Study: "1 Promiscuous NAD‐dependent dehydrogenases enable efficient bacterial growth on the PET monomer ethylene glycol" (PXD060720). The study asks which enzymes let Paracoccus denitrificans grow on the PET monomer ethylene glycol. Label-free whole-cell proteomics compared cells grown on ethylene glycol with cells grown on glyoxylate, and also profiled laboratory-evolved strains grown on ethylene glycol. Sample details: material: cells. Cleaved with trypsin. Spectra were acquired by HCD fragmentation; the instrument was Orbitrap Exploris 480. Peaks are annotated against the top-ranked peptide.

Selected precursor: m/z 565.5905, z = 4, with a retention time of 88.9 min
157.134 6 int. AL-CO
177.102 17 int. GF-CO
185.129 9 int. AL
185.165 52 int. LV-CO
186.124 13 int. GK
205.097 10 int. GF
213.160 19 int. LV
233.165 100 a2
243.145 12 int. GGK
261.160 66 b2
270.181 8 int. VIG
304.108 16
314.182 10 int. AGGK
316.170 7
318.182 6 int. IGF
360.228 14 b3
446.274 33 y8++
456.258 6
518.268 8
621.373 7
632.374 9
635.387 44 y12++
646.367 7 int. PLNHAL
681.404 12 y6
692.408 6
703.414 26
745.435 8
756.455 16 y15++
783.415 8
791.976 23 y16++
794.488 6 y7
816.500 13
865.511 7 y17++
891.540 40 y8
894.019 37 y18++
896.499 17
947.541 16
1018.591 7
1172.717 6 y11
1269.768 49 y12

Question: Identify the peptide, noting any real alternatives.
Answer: FLVIGFAGGKPPALPLNHALVK
Conf.: 0.99

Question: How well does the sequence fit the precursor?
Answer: Theory gives m/z 565.5899; the error is then +1.1 ppm.